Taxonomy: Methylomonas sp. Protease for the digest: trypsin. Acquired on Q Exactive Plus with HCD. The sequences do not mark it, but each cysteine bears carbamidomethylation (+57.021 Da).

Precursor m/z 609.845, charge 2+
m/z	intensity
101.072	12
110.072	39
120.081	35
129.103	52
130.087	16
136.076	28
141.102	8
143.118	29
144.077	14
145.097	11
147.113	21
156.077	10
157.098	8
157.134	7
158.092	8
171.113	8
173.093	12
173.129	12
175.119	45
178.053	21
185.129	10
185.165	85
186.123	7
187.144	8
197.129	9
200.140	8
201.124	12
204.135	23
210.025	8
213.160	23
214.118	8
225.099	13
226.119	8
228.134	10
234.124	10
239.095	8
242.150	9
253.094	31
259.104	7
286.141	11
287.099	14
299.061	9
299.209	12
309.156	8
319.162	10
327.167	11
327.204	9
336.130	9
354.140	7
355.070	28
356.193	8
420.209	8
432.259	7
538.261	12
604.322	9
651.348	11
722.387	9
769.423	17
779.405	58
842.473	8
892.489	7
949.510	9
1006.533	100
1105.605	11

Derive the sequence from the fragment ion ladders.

Since the precursor at m/z 609.845 has charge 2+, its neutral mass is 1217.675 Da.

The y series goes from the C-terminus, and its starting value is water plus a proton (19.018):
y1 175.119: +156.101 = R
y? 538.261: +363.142 = residues not identified by this step
y? 651.348: +113.087 = L/I
y? 722.387: +71.039 = A
y? 779.405: +57.018 = G
y? 892.489: +113.084 = L/I
y? 949.510: +57.021 = G
y? 1006.533: +57.023 = G
y? 1105.605: +99.072 = V
Subtracting the last y ion from MH+: 113.08 = L/I

b series, N-terminal residue first, counted from a proton (1.007):
b2 213.160: +212.153 = a gap (could be L/I + V, in either order)
b? 327.204: +114.044 = perhaps N, or G + G

Combined: LVGGLGAL{363.142}R. These steps give only the mass of each gap. L = Leu or Ile.

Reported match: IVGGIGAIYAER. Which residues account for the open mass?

363.142 Da is YAE, whose residues add up to 363.143.
The whole peptide comes to 1217.677 Da, against 1217.675 measured.

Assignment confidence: almost certain
Peak identities: imm Y 136.076; y1-NH3 158.092; y1 175.119; a2 185.165; b2 213.160; internal VGG 214.118; internal GGI 228.134; internal IGA 242.150; a4 299.209; b4 327.204; y4 538.261; y5 651.348; y6 722.387; y7 779.405; y8 892.489; y9 949.510; y10 1006.533; y11 1105.605